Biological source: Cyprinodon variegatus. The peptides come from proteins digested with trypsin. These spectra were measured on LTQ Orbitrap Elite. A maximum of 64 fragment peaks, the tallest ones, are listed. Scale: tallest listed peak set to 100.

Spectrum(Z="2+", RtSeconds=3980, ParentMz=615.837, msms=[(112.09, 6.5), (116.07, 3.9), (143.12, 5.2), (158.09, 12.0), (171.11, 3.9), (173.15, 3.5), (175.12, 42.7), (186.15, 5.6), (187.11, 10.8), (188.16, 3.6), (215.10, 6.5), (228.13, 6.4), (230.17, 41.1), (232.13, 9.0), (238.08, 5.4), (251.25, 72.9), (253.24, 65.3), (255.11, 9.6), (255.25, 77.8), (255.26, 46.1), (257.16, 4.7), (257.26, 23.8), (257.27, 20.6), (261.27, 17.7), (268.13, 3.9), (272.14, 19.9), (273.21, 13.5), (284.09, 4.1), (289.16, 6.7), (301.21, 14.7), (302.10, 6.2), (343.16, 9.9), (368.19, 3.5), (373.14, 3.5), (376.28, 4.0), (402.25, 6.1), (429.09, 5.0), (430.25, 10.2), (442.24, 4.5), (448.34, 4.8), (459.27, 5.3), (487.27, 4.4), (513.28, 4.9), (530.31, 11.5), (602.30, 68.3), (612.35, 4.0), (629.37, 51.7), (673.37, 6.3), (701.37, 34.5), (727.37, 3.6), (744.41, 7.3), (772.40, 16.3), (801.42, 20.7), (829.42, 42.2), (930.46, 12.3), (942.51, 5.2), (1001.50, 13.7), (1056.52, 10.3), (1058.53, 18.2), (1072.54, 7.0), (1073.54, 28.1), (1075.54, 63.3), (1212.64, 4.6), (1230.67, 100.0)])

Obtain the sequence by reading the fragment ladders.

The neutral mass of the precursor (m/z 615.837, 2+) is 1229.659 Da.

y ladder from the C-terminus, baseline water + proton = 19.018:
y1 175.12: +156.10 = R
y2 289.16: +114.04 = N
y4 459.27: +170.11 = a gap (could be A + V, or G + L/I, in either order)
y5 530.31: +71.04 = A
y6 629.37: +99.06 = V
y8 801.42: +172.05 = a gap (could be D + G, in either order)
y9 930.46: +129.04 = E
Taking the last y ion from MH+ leaves 300.21 = A with the terminal +229.16

b series from the N-terminal end, starting value H+ (1.007):
b1 301.21: +300.20 = A with the terminal +229.16
b2 430.25: +129.04 = E
b3 487.27: +57.02 = G
b4 602.30: +115.03 = D
b5 701.37: +99.07 = V
b6 772.40: +71.03 = A
b7 829.42: +57.02 = G
b8 942.51: +113.09 = L/I
Whole peptide (MH+, less water) minus the last b ion: 270.15 = a gap (could be N + R, in either order)

The peptide comes out as [+229.1629]-AEGDVAGLNR, calculated mass 1229.657 Da. The masses do not tell L from I, so that choice is not read from the ladders.

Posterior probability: 99%
Peaks accounted for: 1230.67 [p] | 602.30 [b4] | 629.37 [y6] | 175.12 [y1] | 829.42 [b7] | 230.17 [tag ion] | 701.37 [b5] | 801.42 [y8] | 272.14 [y2-NH3] | 772.40 [b6] | 301.21 [b1] | 273.21 [a1] | 930.46 [y9] | 158.09 [y1-NH3] | 530.31 [y5] | 430.25 [b2] | 343.16 [internal GDVA] | 744.41 [a6] | 289.16 [y2] | 112.09 [Imm-R-NH3] | 228.13 [internal VAG] | 673.37 [a5] | 302.10 [internal EGD] | 402.25 [a2] | 459.27 [y4] | 942.51 [b8] | 513.28 [y5-NH3] | 442.24 [y4-NH3] | 487.27 [b3] | 284.09 [internal EGD-H2O] | 612.35 [y6-NH3] | 727.37 [y7-NH3]